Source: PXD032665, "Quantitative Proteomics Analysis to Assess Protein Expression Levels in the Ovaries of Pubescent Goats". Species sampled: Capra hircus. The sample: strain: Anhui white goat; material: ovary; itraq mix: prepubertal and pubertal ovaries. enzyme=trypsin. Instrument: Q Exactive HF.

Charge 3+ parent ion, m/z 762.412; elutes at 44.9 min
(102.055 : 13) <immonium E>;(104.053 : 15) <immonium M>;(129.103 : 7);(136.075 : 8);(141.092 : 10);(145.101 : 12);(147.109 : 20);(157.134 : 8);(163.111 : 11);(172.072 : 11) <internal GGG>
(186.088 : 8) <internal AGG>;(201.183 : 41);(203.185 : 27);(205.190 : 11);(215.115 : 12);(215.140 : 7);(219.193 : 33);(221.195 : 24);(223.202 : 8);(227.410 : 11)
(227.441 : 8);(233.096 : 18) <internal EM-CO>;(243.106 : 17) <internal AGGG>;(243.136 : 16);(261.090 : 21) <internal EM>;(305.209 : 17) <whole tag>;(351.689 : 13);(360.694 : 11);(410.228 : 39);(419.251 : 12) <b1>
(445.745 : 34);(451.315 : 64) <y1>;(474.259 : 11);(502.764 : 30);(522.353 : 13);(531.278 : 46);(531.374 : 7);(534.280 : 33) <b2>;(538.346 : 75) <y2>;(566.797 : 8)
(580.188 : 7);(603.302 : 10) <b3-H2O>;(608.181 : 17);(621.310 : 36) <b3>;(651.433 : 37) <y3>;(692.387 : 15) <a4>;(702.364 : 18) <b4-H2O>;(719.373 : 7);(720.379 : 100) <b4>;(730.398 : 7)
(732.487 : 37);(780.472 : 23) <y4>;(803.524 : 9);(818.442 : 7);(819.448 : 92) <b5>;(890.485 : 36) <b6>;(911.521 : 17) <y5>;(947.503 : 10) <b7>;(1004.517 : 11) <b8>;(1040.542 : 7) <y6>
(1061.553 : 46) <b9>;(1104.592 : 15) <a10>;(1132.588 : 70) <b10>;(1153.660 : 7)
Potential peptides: {"[iTRAQ8plex]-NDSVVAGGGAIEMELSK[iTRAQ8plex]": "99%"}
Molecular formula: C83[13C]14H165N25[15N]2O33S | Cleavages seen: 16 of 16 | Taxon: Capra hircus | Precursor neutral mass: 2284.214 Da | Order not shown by the fragments: none